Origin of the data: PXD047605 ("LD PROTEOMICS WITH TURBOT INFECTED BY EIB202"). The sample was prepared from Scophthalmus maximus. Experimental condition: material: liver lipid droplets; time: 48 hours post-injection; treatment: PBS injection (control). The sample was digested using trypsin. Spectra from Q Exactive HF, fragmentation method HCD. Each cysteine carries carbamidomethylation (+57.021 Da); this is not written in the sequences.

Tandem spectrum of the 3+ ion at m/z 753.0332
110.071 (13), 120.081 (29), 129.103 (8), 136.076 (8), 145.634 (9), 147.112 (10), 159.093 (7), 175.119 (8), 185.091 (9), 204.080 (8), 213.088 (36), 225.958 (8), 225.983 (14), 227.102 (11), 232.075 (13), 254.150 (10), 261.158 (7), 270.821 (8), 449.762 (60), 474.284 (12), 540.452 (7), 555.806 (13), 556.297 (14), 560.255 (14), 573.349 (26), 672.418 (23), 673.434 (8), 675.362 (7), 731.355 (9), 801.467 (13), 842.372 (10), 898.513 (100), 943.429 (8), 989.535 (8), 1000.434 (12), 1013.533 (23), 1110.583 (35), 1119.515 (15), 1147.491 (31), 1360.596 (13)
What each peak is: 175.119 -> y1, 474.284 -> y3, 573.349 -> y4, 672.418 -> y5, 801.467 -> y6, 898.513 -> y7, 449.762 -> y7^2+, 1013.533 -> y8, 1110.583 -> y9, 555.806 -> y9^2+, 232.075 -> b2, 842.372 -> b7, 943.429 -> b8, 1000.434 -> b9, 1147.491 -> b10, 204.080 -> a2, 185.091 -> PD-CO internal, 213.088 -> PD internal, 227.102 -> PE internal, 110.071 -> immonium H, 120.081 -> immonium F, 159.093 -> immonium W
ID: ACLSCHLTGFPDPEVVWLR
Match confidence: 0.99
Modified residues: only the fixed ones
Molecular formula: C101H153N27O28S2
Theoretical neutral mass: 2256.0820 Da
Share of listed intensity explained: 74%
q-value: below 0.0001
Residues the ladder does not order: A1-C2, L3-L7, W17-L18